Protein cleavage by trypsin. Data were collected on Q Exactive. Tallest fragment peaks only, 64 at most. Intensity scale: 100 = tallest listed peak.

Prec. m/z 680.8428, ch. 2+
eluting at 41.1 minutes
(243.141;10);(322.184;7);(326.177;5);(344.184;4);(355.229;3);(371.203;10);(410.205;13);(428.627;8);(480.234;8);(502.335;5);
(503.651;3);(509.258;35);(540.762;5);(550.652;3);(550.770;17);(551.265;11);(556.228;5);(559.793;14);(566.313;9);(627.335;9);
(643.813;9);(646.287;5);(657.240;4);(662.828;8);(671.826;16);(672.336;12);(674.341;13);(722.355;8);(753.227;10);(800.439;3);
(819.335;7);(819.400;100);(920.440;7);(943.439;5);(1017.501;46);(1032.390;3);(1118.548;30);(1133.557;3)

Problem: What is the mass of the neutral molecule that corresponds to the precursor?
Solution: Neutral mass: 1359.671 Da; formula: (m/z − 1.00728) × 2.

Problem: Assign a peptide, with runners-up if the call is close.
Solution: ELTPTPDDAVFR [99%]

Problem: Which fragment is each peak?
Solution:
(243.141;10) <unassigned>;(322.184;7) <y2>;(326.177;5) <b3-H2O>;(344.184;4) <b3>;(355.229;3) <unassigned>;(371.203;10) <unassigned>;(410.205;13) <y7^2>;(428.627;8) <unassigned>;(480.234;8) <unassigned>;(502.335;5) <unassigned>;
(503.651;3) <unassigned>;(509.258;35) <y9^2>;(540.762;5) <unassigned>;(550.652;3) <unassigned>;(550.770;17) <y10-H2O^2>;(551.265;11) <y10-NH3^2>;(556.228;5) <unassigned>;(559.793;14) <unassigned>;(566.313;9) <unassigned>;(627.335;9) <unassigned>;
(643.813;9) <unassigned>;(646.287;5) <unassigned>;(657.240;4) <unassigned>;(662.828;8) <unassigned>;(671.826;16) <precursor-H2O^2>;(672.336;12) <precursor-NH3^2>;(674.341;13) <unassigned>;(722.355;8) <y6>;(753.227;10) <unassigned>;(800.439;3) <unassigned>;
(819.335;7) <unassigned>;(819.400;100) <y7>;(920.440;7) <y8>;(943.439;5) <unassigned>;(1017.501;46) <y9>;(1032.390;3) <unassigned>;(1118.548;30) <y10>;(1133.557;3) <unassigned>

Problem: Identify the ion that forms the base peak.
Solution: The ion observed at m/z 819.400 is y7. It represents the last 7 residues (PDDAVFR), charge 1+.

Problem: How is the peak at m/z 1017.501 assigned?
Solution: What appears at m/z 1017.501 is y9, namely the last 9 residues (PTPDDAVFR), charge 1+.

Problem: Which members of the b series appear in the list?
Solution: b3.